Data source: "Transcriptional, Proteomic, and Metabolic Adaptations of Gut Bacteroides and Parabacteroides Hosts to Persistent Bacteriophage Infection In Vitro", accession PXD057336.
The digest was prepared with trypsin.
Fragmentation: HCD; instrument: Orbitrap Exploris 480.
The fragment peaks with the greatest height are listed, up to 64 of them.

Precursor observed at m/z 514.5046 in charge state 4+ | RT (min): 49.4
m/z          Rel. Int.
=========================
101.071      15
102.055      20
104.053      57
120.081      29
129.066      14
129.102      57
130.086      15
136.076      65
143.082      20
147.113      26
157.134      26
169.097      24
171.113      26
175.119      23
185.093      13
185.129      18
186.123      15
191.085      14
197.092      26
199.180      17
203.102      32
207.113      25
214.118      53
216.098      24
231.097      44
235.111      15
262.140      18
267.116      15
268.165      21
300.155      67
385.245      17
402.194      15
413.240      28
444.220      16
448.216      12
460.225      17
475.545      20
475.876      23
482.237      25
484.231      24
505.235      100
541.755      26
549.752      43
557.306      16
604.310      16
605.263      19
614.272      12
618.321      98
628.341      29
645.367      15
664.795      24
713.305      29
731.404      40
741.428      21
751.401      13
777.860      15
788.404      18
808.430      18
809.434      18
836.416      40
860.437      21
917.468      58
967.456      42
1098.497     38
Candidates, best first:
#1 AGMLKTEEIYMEQNNKR [90%]
Molecular formula: C86H143N25O29S2 | Error: -1.6 ppm | Share of listed intensity explained: 15% | Bonds covered: 6 of 16 | Observed mass: 2053.989 Da | Residues whose order the peaks leave open: A1-G2, M3-K5, T6-I9, E12-K16
Fragment assignments: y1+ +R (175.119) | y6+ (788.404) | y7++ +M (460.225) | y8++ +Y (541.755) | y12++ (777.860) | b2+ +AG (129.066) | a2+ (101.071) | Imm-E (102.055) | Imm-M (104.053) | Imm-Y (136.076)